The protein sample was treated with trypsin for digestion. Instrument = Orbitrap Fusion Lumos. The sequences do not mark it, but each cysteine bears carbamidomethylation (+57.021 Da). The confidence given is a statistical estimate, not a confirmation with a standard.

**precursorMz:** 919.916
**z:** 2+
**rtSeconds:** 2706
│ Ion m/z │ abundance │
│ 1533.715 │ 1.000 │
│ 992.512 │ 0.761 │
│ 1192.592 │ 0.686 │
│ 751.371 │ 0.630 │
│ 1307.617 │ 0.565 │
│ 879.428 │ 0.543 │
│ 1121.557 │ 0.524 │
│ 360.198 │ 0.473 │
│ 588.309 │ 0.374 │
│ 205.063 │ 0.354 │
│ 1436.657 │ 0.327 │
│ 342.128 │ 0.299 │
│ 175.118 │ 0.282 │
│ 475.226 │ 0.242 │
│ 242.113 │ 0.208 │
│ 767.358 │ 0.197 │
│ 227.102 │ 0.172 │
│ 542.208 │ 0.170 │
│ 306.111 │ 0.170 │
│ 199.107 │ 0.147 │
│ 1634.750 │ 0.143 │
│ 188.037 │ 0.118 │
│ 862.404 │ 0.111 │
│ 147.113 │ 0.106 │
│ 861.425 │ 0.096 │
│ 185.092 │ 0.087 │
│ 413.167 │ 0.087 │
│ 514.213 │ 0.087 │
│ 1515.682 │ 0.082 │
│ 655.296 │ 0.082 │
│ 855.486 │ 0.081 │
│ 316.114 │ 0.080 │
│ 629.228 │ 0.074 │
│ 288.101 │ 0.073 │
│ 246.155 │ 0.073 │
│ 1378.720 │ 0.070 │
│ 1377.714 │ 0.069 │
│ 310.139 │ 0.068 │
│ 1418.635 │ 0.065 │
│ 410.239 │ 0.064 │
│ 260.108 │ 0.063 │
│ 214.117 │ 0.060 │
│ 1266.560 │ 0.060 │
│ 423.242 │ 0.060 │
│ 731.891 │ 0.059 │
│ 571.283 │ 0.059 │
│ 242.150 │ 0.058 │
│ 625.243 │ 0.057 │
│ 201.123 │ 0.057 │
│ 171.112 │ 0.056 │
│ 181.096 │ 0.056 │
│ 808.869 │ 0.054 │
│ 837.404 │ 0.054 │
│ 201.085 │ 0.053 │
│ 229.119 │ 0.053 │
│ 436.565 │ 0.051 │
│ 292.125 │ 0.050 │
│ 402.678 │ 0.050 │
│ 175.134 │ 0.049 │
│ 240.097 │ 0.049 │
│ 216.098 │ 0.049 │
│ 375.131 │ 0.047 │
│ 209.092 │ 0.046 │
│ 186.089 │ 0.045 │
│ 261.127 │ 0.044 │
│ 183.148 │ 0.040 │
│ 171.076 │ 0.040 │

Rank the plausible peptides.
GM(+15.99)TPEDAELQYLDNAR - confident

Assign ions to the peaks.
171.112: int(TP-CO)
175.118: y1
181.096: int(TP-H2O)
186.089: int(NA)
199.107: int(TP)
201.085: int(AE)
201.123: int(LD-CO)
205.063: b2
209.092: int(PE-H2O)
227.102: int(PE)
229.119: int(LD)
242.113: b3-CH4SO
242.150: int(LQ)
246.155: y2
288.101: b3-H2O
306.111: b3
316.114: int(EDA)
342.128: int(PED)
360.198: y3
413.167: int(PEDA)
475.226: y4
542.208: int(PEDAE)
571.283: y5-NH3
588.309: y5
655.296: int(PEDAEL)
751.371: y6
767.358: y13++
861.425: y7-H2O
862.404: y7-NH3
879.428: y7
992.512: y8
1121.557: y9
1192.592: y10
1307.617: y11
1436.657: y12
1533.715: y13
1634.750: y14

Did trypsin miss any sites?
None present.

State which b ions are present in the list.
b2 and b3.